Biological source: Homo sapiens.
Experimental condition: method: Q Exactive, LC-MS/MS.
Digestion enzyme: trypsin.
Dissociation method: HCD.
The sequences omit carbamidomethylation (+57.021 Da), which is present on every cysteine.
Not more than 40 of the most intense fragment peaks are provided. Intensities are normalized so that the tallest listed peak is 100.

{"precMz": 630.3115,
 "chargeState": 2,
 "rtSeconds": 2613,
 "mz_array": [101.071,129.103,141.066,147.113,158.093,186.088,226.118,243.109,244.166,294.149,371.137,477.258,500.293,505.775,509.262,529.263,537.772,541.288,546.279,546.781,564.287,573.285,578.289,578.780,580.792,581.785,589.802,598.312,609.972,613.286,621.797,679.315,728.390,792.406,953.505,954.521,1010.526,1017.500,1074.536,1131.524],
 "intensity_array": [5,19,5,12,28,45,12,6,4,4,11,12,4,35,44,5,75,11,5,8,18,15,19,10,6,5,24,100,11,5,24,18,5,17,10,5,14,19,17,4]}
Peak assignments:
* 598.312 = p-CH4SO 2+
* 537.772 = y9 2+
* 186.088 = b2
* 509.262 = y8 2+
* 505.775 = y9-CH4SO 2+
* 158.093 = a2
* 621.797 = p-NH3 2+
* 129.103 = y1-H2O
* 564.287 = y4
* 679.315 = y5
* 792.406 = y6
* 1074.536 = y9
* 573.285 = y10 2+
* 147.113 = y1
* 226.118 = internal PQ
* 541.288 = y10-CH4SO 2+
* 243.109 = b3
* 546.279 = y4-H2O
* 529.263 = y9-NH3 2+
* 101.071 = Q immonium
* 500.293 = y4-CH4SO
* 294.149 = y2
Likeliest peptide: NAGPQIDRNM(+15.99)K (0.99)
Modified residues: oxidation on M10; Theoretical neutral mass: 1258.6088 Da; Intensity explained: 75%; Protein match: Glycogen debranching enzyme (AGL, P35573); Position in protein: 1221-1231; Neutral mass: 1258.608 Da; Stretches of unproven order: P4-Q5, R8-N9